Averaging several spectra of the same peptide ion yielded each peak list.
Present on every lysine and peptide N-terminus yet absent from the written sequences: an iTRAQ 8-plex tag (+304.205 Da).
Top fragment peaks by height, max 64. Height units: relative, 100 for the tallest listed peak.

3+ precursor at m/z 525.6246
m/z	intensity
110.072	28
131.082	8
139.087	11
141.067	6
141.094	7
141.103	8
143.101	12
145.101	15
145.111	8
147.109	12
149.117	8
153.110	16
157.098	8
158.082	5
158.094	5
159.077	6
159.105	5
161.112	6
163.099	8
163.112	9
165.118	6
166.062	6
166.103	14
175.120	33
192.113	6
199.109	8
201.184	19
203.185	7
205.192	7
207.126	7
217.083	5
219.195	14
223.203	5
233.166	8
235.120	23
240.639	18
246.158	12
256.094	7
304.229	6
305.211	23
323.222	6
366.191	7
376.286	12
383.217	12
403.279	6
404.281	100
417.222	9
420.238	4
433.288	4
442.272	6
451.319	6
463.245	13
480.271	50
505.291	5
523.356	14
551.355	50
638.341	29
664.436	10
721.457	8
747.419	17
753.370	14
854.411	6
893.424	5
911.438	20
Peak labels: {"y1": 175.12, "y2": 246.16, "y3": 383.22, "y3²⁺": 192.11, "y4": 480.27, "y4²⁺": 240.64, "y6": 638.34, "y7": 753.37, "y8": 854.41, "y9": 911.44, "b1": 404.28, "b2": 551.36, "b3": 664.44, "b4": 721.46, "y1-NH3": 158.09, "y3-NH3": 366.19, "y4-NH3": 463.25, "y9-H2O": 893.42, "a1": 376.29, "a2": 523.36, "int(GT-CO)": 131.08, "int(GT-H2O)": 141.07, "int(GT)": 159.08, "int(PH-CO)": 207.13, "int(TD)": 217.08, "int(PH)": 235.12, "immonium H": 110.07, "whole tag": 305.21}
Possible sequences:
  VFLGTDSAPHAR 0.99
Elemental formula: C63[13C]7H111N20[15N]O20
Calculated mass: 1573.8519 Da
Intensity explained: 63%
Species: Escherichia coli

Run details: The sample analysed here came from Escherichia coli. MS2 fragmentation method: HCD.